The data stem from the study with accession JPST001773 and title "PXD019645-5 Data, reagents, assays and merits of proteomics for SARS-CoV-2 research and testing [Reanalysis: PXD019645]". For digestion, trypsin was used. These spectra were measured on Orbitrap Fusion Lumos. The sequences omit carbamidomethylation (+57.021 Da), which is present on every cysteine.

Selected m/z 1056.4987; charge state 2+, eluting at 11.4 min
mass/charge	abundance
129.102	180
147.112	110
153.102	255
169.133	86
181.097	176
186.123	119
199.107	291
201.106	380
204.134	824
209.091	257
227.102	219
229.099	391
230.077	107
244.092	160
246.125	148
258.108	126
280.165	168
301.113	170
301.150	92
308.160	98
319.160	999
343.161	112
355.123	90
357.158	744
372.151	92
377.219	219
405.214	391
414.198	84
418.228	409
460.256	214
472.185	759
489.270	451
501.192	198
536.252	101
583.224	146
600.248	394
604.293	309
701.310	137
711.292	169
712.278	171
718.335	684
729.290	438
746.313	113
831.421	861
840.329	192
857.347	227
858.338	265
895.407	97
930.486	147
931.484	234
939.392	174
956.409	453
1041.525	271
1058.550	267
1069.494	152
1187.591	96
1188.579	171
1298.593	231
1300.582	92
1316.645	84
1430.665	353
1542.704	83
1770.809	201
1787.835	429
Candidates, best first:
1) EPVPMQDQEQVLNDAVDGK, probability 99%
Modifications: none; Calculated mass: 2110.9841 Da; Intensity explained: 68%; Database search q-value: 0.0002; Order taken from the database: E1-P2, V3-Q6, D7-Q8
Fragment ions: y1 147.11, y2 204.13, y3 319.16, y4 418.23, y5 489.27, y6 604.29, y7 718.34, y8 831.42, y9 930.49, y10 1058.55, y11 1187.59, y13 1430.67, b2 227.10, y1-H2O 129.10, y2-H2O 186.12, y3-H2O 301.15, y7-NH3 701.31, y10-NH3 1041.53, b2-H2O 209.09, b3-H2O 308.16, b4-H2O 405.21, b5-H2O 536.25, a2 199.11, int. PM-CO 201.11, int. PM 229.10, int. ND 230.08, int. QD 244.09, int. QE 258.11, int. NDA 301.11, int. LND 343.16, int. PMQ 357.16, int. QDQ 372.15, int. LNDA 414.20, int. PMQD 472.19, int. QDQE 501.19, int. PMQDQE 729.29